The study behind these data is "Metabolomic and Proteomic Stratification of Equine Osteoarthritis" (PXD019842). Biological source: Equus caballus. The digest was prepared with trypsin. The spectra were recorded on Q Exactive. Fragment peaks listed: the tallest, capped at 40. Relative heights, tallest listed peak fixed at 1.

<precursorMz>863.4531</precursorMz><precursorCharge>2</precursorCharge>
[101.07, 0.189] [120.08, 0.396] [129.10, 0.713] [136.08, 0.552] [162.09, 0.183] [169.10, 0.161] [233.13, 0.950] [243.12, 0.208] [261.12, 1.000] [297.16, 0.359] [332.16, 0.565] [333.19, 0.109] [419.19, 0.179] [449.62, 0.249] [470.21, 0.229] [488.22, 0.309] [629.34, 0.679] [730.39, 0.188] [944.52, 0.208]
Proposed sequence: (+26)-YAASSYLTLTPAQWK
Confidence: good, 90%
Runners-up: n/a
Theoretical neutral mass: 1724.8774 Da
Error: +8.3 ppm
Explained intensity: 85%
Source protein: Immmunoglobulin lambda light chain variable region (IGL, A0A0A1E6L5)
Taxon: Equus caballus
Matched peaks:
333.19 → y2
629.34 → y5
730.39 → y6
944.52 → y8
261.12 → b2
332.16 → b3
419.19 → b4
129.10 → y1-H2O
488.22 → b5-H2O
162.09 → a1
233.13 → a2
169.10 → int(PA)
297.16 → int(PAQ)
101.07 → immonium Q
136.08 → immonium Y